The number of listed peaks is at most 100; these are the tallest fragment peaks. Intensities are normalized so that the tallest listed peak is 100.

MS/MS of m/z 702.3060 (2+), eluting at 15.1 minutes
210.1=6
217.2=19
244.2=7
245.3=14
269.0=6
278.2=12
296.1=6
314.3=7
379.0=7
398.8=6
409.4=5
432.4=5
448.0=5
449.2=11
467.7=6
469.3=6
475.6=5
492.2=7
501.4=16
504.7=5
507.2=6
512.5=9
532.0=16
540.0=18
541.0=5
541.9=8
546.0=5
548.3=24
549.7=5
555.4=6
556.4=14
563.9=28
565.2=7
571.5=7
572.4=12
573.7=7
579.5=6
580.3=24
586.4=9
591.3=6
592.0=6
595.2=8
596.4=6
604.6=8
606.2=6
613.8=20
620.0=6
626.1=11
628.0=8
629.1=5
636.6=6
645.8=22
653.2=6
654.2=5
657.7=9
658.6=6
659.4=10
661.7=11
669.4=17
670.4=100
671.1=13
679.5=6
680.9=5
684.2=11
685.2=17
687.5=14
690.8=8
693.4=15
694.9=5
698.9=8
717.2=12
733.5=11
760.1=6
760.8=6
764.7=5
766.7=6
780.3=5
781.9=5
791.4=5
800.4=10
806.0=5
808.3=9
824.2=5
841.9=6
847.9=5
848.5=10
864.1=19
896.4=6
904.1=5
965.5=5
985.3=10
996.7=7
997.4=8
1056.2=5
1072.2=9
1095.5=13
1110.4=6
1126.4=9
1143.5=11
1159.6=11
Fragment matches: 217.2 a2, 245.3 b2, 278.2 y2, 449.2 y4, 501.4 y8^2, 540.0 b5, 541.0 b5 M+1, 563.9 b10^2, 580.3 y10^2, 645.8 y11^2, 653.2 b6-H2O, 671.1 b6, 693.4 precursor-H2O^2, 808.3 b7, 864.1 y7, 1072.2 y9, 1126.4 b10, 1159.6 y10
Leading candidate: LMSAHMHM[+15.9949]GNMK - 0.70 / LM[+15.9949]SAHMHMGNMK - 0.20 / LMSAHM[+15.9949]HMGNMK - 0.05
The site of the modification is ambiguous.

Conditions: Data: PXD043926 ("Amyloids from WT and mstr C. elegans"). This sample is of Caenorhabditis elegans origin. Conditions of this sample: strain: N2; genotype: wild type; material: whole worms; time: young adult; extract: amyloid enrichment (water-recovered, NaCl-precipitated insoluble fraction). Protein digestion was performed with trypsin. The instrument in this experiment was Orbitrap Fusion Lumos; ions were fragmented by HCD. Expect fragment mass errors of up to 0.5 m/z.